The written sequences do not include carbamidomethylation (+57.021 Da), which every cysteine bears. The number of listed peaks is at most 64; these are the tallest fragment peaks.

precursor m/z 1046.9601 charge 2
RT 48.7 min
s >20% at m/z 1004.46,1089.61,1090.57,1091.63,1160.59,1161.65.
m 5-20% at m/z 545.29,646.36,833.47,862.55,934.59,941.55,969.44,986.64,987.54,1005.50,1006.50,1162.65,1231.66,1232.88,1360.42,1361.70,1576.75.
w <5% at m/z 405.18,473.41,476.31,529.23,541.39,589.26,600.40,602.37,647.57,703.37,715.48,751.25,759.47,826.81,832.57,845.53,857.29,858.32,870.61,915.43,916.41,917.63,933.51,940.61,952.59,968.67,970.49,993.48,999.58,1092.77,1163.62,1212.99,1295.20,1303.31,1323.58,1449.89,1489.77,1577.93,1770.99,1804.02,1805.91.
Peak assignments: y_6 545.29, y_7 646.36, y_8 832.57, y_10 1089.61, y_11 1160.59, y_12 1231.66, b_4 405.18, b_8 862.55, b_9 933.51, b_10 1004.46, b_7-H2O 715.48, b_9-H2O 915.43, b_10-NH3 987.54, b_10 13C 1005.50
Likeliest peptide: M(ox)AADLSQEAAPCWTGAGQGR
Estimated confidence: 0.90
Elemental formula: C85H133N27O31S2 | Theoretical neutral mass: 2091.9102 Da | Intensity explained: 36% | Cleavages seen: 7 of 19 | Observed mass: 2091.906 Da | Order not shown by the fragments: M1-D4, L5-E8, P11-C12, G15-R20

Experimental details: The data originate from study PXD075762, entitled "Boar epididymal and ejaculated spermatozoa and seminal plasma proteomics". Species: Sus scrofa domesticus. Enzyme: trypsin. Instrument: LTQ Orbitrap Velos (fragmentation by CID). Fragment m/z values are accurate only to about 0.5.